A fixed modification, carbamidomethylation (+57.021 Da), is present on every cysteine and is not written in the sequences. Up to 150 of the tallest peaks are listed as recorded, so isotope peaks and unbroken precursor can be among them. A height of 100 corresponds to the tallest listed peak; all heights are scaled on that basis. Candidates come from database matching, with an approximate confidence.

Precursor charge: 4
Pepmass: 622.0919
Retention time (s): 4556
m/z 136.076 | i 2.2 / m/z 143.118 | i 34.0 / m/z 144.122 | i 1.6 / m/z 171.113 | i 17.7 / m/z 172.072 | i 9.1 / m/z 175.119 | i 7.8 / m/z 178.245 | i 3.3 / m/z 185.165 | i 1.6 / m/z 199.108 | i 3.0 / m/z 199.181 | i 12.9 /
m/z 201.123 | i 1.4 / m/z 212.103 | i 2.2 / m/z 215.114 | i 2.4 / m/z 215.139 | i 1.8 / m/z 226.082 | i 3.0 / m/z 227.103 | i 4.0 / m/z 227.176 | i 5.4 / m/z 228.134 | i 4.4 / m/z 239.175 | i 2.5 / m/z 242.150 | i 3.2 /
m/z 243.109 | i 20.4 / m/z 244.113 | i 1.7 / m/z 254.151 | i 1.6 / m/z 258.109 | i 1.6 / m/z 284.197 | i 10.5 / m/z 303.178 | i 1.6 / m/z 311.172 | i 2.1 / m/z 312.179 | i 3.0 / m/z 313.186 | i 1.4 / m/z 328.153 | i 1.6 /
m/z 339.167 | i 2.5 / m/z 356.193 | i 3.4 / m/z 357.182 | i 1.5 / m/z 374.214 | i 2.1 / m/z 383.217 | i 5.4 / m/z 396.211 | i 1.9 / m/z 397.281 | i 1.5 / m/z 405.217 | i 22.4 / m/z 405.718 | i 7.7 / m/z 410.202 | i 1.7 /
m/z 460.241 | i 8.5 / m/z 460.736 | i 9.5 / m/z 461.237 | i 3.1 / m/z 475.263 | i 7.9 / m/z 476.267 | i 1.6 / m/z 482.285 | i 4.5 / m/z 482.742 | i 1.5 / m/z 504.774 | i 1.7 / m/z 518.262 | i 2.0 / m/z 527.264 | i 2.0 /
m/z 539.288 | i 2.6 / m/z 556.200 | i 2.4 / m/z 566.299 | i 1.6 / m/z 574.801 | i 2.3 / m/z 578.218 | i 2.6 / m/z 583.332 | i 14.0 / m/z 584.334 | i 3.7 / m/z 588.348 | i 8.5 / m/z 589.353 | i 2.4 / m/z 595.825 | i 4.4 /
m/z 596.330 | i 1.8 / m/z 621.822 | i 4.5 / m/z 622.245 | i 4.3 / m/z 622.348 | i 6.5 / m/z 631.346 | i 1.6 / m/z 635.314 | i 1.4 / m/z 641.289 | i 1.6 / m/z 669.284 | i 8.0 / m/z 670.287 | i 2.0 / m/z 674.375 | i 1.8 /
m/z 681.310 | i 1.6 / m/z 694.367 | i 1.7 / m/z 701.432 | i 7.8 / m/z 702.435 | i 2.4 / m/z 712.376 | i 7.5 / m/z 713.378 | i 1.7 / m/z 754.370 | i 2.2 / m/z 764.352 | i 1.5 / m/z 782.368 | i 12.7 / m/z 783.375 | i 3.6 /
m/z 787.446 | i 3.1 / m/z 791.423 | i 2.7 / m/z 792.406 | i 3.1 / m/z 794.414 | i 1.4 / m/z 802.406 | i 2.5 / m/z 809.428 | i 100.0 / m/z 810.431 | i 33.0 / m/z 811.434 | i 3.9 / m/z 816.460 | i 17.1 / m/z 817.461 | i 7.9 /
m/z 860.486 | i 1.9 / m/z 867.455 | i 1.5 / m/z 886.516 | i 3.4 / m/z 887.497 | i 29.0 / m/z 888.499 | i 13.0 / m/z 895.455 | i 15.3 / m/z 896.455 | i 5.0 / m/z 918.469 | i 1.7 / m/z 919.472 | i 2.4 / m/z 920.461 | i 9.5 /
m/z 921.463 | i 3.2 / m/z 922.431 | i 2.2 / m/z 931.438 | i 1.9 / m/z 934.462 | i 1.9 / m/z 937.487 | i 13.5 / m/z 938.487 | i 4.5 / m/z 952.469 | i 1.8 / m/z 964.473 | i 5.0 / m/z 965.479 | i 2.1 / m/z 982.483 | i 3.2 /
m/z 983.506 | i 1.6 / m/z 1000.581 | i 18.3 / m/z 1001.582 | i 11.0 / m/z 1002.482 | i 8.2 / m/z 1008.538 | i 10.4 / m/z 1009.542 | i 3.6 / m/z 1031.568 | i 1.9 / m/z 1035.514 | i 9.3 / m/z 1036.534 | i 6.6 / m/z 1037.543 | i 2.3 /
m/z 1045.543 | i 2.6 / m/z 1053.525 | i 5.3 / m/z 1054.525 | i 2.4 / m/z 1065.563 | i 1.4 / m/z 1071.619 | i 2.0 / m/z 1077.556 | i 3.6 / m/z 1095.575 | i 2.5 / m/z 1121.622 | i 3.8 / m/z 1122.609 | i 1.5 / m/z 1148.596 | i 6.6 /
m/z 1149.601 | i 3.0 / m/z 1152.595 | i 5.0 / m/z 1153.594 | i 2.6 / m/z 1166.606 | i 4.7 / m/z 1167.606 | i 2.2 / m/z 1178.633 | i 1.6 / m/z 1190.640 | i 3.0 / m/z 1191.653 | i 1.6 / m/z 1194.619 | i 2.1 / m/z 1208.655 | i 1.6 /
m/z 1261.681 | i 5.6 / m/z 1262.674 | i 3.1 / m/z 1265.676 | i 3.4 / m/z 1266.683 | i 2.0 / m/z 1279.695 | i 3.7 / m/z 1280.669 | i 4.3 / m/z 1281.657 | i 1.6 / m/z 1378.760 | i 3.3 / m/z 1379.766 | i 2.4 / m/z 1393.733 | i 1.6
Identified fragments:
175.119 → y1+ +R
312.179 → y2+ +H
383.217 → y3+ +A
482.285 → y4+ +V
583.332 → y5+ +T
712.376 → y6+ +E
809.428 → y7+ +P
405.217 → y7++
937.487 → y8+ +Q
1194.619 → y11+ +SAV
171.113 → b2+ +AV
284.197 → b3+ +I
397.281 → b4+ +I
952.469 → b9+
1065.563 → b10+ +I
1378.760 → b13+ +ILS
887.497 → b17++
694.367 → y6-H2O+
791.423 → y7-H2O+
792.406 → y7-NH3+
396.211 → y7-H2O++
919.472 → y8-H2O+
920.461 → y8-NH3+
460.241 → y8-H2O++
460.736 → y8-NH3++
1036.534 → y19-NH3++
934.462 → b9-H2O+
143.118 → a2+
199.108 → internal PE-CO
199.181 → internal II-CO
201.123 → internal LS
215.139 → internal IT
227.103 → internal PE
227.176 → internal II
228.134 → internal VQ
328.153 → internal PET
635.314 → internal PETVAH
144.122 → a2+ 13C
313.186 → y2+ 13C
405.718 → y7++ 13C
461.237 → y8-NH3++ 13C
584.334 → y5+ 13C
713.378 → y6+ 13C
810.431 → y7+ 13C
811.434 → y7+ 13C2
921.463 → y8-NH3+ 13C
938.487 → y8+ 13C
1379.766 → b13+ 13C
Assignment: AVIITDSDHIILSAVQPETVAHR
Confidence: confident, 99%
Could also be: nothing close
PTMs: none
Calculated monoisotopic mass: 2484.3336 Da
Precursor error: +2.0 ppm
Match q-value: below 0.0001
Another precursor seems to contribute: NGALADLITAGAR [z=2] - b2+ 172.072, b3+ 243.109, y3+ 303.178, b4+ 356.193, y4+ 374.214, y5+ 475.263, y6+ 588.348, y7+ 701.432, y8+ 816.460, y10+ 1000.581, y11+ 1071.619

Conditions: This sample is of Moorella thermoacetica ATCC 39073 origin. Experimental condition: strain: ATCC 39073. Proteins were subjected to digestion with trypsin. Instrument: Orbitrap Fusion Lumos; fragmentation: HCD.